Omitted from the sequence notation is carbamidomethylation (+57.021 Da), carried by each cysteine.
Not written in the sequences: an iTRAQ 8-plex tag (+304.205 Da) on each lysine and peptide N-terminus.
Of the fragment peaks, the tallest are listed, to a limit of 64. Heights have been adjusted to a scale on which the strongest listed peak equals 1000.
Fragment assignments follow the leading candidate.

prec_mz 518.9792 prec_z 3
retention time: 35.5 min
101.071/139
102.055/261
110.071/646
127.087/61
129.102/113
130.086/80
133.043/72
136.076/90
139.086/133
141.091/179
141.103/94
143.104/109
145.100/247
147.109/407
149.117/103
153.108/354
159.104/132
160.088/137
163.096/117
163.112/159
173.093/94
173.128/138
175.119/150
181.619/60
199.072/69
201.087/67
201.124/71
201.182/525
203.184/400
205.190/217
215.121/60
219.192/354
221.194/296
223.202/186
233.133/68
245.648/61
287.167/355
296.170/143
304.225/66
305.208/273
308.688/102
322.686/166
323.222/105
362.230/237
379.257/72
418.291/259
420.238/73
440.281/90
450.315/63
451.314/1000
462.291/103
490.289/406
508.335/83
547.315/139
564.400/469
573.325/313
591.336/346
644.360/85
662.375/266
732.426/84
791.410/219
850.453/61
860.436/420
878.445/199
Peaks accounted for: y1 at 451.314, y2 at 564.400, b1 at 362.230, b2 at 490.289, b3 at 591.336, b4 at 662.375, b5 at 791.410, b6 at 878.445, b3-H2O at 573.325, b4-H2O at 644.360, b6-H2O at 860.436, a2 at 462.291, a6 at 850.453, imm. Q at 101.071, imm. E at 102.055, whole tag at 305.208
Ranking:
- GQTAESLLK (99%)
Bond coverage: 8 of 8; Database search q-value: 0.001; Source protein: NADPH oxidase 2 (CYBB, A0A452ECU6); Residues: 230-238; Protein's organism: Capra hircus; Neutral mass: 1553.916 Da; Stretches of unproven order: none

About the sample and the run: The sample material stems from Capra hircus. The sample: strain: Anhui white goat; material: ovary; itraq mix: prepubertal and pubertal ovaries. Digested with trypsin. Mass spectrometer used: Q Exactive HF.